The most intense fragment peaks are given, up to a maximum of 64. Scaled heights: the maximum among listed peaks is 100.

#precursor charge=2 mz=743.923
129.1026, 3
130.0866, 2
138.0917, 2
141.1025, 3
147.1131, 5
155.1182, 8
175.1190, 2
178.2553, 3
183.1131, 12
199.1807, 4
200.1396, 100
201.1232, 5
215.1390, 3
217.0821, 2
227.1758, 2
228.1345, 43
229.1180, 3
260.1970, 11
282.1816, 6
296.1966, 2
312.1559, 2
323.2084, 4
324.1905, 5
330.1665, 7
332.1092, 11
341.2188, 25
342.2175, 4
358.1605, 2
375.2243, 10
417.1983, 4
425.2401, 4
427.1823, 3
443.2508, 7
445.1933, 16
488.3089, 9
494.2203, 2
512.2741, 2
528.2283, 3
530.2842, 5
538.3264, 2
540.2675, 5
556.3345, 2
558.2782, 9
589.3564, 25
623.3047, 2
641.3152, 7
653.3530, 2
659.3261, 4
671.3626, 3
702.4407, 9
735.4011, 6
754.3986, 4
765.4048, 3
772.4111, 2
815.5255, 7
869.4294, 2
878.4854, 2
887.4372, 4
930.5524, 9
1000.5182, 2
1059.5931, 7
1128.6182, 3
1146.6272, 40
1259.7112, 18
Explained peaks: {"147.1131": "y1 +K", "260.1970": "y2 +L", "375.2243": "y3 +D", "488.3089": "y4 +L", "589.3564": "y5 +T", "702.4407": "y6 +I", "815.5255": "y7 +L", "930.5524": "y8 +D", "1059.5931": "y9 +E", "1146.6272": "y10 +S", "1259.7112": "y11 +I", "228.1345": "b2 +NL", "341.2188": "b3 +I", "129.1026": "y1-H2O", "130.0866": "y1-NH3", "1128.6182": "y10-H2O", "323.2084": "b3-H2O", "324.1905": "b3-NH3", "540.2675": "b5-NH3", "200.1396": "a2", "183.1131": "IS-H2O internal", "199.1807": "LI-CO internal", "201.1232": "IS internal", "215.1390": "IT internal", "217.0821": "SE internal", "227.1758": "LI internal", "229.1180": "DL internal", "312.1559": "ISE-H2O internal", "330.1665": "ISE internal", "332.1092": "SED internal", "358.1605": "EDL internal", "443.2508": "LISE internal", "445.1933": "ISED internal"}
Candidates:
* NLISEDLITLDLK (99%)
Modifications: none; Formula: C66H115N15O23; Matched intensity: 79%; Backbone bonds with an ion: 11 of 12; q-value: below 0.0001; Neutral mass: 1485.831 Da

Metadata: The sample material stems from Moorella thermoacetica ATCC 39073. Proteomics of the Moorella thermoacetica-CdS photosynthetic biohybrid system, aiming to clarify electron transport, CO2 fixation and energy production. Sample conditions: strain: ATCC 39073. The proteins underwent trypsin digestion. Acquired on Orbitrap Fusion Lumos with HCD.